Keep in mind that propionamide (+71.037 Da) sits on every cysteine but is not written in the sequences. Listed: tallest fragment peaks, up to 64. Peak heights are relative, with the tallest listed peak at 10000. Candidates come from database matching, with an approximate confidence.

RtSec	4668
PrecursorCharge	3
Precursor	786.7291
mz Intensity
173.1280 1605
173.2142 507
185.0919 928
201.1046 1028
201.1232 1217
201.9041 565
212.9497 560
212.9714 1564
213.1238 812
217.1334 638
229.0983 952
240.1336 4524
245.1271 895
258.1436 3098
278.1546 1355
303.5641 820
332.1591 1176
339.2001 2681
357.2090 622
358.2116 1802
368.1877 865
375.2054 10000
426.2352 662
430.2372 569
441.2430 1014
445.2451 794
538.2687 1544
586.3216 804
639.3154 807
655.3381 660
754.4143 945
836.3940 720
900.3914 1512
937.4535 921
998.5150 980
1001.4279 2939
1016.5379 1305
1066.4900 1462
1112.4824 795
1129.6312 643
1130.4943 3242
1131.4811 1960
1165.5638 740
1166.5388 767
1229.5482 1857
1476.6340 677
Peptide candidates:
1. GVTVQTVSPFLVETNM[Oxidation]TYPMK (prob. 99%)
Mods: oxidation on M16
Chemical formula: C105H168N24O33S2
Precursor error: +0.3 ppm
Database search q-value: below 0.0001
Observed mass: 2357.165 Da
Marked peaks: 375.21 y3 | 240.13 b3-H2O | 1130.49 y9 | 258.14 b3 | 1001.43 y8 | 339.20 b4-H2O | 1229.55 y10 | 358.21 internal PFL | 173.13 internal VT-CO | 538.27 y4 | 900.39 y7 | 1066.49 y9-CH4SO | 278.15 y2 | 1016.54 b10 | 201.12 internal VT | 332.16 internal SPF | 201.10 internal PM-CO | 998.52 b10-H2O | 229.10 internal PM | 754.41 b8-H2O | 185.09 internal SP | 937.45 y16²⁺ | 245.13 internal PF | 639.32 y5 | 586.32 b6 | 1112.48 y9-H2O | 445.25 internal SPFL | 836.39 y7-CH4SO | 1129.63 b11 | 217.13 internal PF-CO | 357.21 b4

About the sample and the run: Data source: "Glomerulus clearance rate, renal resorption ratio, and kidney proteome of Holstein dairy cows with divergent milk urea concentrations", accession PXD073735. Sample organism: Bos taurus. Sample conditions: strain: German Holstein; material: kidney cortex and medulla; medium: total mixed ration, 15% crude protein. Enzyme used for proteolysis: trypsin. What were the spectra measured on? Q Exactive HF.